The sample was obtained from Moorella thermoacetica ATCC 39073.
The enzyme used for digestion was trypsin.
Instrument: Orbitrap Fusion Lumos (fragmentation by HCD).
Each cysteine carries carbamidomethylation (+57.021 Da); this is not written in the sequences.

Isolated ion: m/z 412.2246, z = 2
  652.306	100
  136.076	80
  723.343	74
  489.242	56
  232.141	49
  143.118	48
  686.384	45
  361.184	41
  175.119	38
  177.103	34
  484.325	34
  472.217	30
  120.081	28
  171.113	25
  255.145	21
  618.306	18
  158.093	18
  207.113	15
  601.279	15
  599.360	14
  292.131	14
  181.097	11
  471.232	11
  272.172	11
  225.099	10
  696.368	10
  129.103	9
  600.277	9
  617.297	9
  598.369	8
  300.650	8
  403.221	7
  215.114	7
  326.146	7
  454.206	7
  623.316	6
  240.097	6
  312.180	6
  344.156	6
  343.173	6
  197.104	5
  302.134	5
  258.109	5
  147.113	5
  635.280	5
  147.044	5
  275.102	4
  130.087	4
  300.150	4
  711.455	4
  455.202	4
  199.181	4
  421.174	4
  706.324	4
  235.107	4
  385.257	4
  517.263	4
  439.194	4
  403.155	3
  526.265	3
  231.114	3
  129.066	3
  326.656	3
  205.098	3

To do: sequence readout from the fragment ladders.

Converting the precursor at m/z 412.2246 (2+) to neutral mass gives 822.435 Da.

y ladder as read from the C-terminus, with water plus a proton (19.018) as the base:
y1 175.119: +156.101 = R
y2 272.172: +97.053 = P
y3 385.257: +113.085 = L/I
y4 484.325: +99.068 = V
y6 686.384: +202.059 = a gap that could be A + M, or D + S
The gap from the last y ion to the whole peptide (MH+) is 137.06, which corresponds to H

For the b series, read from the N-terminus and start from a proton (1.007):
b2 225.099: +224.092 = a gap that could be H + S
b4 439.194: +214.095 = a gap that could be D + V
From: last b ion; to: whole peptide (MH+ - H2O); difference: 366.24 = a gap (residues unknown)

Between the cleavages of b 225.099 and y 686.384, by the precursor mass: 87.03 = S
Between the cleavages of b 225.099 and y 484.325, by the precursor mass: 115.03 = D

Matched peptide: HSDVLPR. Calculated mass: 822.435 Da. The mass differences alone cannot distinguish L from I.

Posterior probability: 0.99
Peak annotations: y(6) (686.384), y(1) (175.119), y(4) (484.325), y(2)-NH3 (255.145), y(1)-NH3 (158.093), y(2) (272.172), b(2) (225.099), parent-H2O^2+ (403.221), a(2) (197.104), SDV internal (302.134), y(3) (385.257), b(4) (439.194)